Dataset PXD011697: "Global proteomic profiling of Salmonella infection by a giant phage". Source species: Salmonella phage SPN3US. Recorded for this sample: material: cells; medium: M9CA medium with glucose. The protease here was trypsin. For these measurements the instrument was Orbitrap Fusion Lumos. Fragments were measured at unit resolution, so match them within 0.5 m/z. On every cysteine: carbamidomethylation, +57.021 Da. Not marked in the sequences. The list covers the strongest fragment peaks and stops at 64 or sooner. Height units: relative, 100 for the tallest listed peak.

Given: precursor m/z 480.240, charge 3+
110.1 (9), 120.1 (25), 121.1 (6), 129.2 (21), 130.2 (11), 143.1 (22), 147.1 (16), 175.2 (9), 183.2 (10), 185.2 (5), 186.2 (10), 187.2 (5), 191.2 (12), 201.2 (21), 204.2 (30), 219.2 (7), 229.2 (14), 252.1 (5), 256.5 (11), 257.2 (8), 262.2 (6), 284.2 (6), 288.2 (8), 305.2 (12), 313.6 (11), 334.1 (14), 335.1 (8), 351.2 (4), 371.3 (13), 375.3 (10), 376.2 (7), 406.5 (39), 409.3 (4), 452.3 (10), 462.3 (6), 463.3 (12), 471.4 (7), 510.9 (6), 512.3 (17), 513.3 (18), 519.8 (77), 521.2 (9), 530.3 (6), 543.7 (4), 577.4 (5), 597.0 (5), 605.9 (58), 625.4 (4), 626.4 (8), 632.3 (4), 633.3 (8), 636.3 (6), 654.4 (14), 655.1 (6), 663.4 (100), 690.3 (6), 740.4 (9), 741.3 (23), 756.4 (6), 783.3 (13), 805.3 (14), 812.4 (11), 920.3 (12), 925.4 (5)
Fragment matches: y1 at 147.1 | y2 at 204.2 | y3 at 305.2 | y4 at 406.5 | y5 at 521.2 | y6 at 636.3 | y7 at 783.3 | y8 at 925.4 | y8²⁺ at 463.3 | y9²⁺ at 519.8 | y10²⁺ at 577.4 | y11²⁺ at 605.9 | y12²⁺ at 663.4 | b2 at 229.2 | y1-H2O at 129.2 | y2-H2O at 186.2 | y3-NH3 at 288.2 | y9-H2O²⁺ at 510.9 | y11-H2O²⁺ at 597.0 | y12-H2O²⁺ at 654.4 | a2 at 201.2 | immonium F at 120.1
Proposed sequence: IDGDLK(me)FDDTTGK
Certainty: 90%
Could also be: none
PTMs: methylation on K6 | Molecular formula: C62H99N15O24 | Calculated monoisotopic mass: 1437.6987 Da | Bonds covered: 12 of 12 | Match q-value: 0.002 | Precursor neutral mass: 1437.698 Da | Residues the ladder does not order: none